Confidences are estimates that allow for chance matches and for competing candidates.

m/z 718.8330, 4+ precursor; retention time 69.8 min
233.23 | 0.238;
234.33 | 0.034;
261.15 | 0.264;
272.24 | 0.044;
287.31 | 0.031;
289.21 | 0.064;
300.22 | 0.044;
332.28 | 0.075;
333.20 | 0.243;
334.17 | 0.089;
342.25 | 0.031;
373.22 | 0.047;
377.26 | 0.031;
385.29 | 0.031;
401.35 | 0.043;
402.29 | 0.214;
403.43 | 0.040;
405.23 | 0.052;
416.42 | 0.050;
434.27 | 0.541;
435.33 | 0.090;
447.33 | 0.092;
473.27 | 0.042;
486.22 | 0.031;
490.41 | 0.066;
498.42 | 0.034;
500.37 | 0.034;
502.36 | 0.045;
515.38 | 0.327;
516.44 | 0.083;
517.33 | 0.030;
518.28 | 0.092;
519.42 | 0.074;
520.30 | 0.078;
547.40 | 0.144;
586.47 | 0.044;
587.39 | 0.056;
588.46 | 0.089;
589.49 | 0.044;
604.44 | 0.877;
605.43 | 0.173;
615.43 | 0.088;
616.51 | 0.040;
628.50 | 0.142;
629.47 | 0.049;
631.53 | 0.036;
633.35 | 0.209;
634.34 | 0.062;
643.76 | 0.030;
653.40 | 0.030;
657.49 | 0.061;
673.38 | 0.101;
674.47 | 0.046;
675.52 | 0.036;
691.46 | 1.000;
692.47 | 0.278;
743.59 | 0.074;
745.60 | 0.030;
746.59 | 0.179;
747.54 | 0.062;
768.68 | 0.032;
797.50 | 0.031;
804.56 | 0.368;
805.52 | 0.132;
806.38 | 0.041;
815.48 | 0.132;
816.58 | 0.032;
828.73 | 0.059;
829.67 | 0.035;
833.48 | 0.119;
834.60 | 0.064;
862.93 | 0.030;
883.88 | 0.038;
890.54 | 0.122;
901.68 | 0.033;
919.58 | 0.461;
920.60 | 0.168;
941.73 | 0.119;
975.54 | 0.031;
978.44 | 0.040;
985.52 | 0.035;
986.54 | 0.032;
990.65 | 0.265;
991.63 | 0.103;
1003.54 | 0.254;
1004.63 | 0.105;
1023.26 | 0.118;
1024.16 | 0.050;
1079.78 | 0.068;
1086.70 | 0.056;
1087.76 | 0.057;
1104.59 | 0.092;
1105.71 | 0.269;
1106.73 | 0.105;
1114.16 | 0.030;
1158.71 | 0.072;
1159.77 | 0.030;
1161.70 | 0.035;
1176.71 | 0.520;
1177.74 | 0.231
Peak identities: {"y19 2+": 1176.71, "y13 2+": 804.56, "y4": 515.38, "y3": 402.29, "b10 2+": 633.35, "y5": 628.50, "b7-H2O": 815.48, "b15 2+": 941.73, "b7": 833.48, "b16 2+": 1023.26, "y4 M+1": 516.44, "b4": 520.30, "y2": 289.21, "b7 M+1": 834.60, "y5 M+1": 629.47, "y3 M+1": 403.43, "b7-H2O M+1": 816.58}
Peptide call: C(cam)C(cam)AKPESERM(ox)PC(pam)TEDYLSLILNR 70%

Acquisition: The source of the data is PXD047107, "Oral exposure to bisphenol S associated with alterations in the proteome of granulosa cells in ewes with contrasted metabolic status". Organism(s): Ovis aries. The peptides result from digestion with trypsin. The instrument in this experiment was LTQ Orbitrap Velos. The fragment scans are low resolution (about ±0.5 m/z).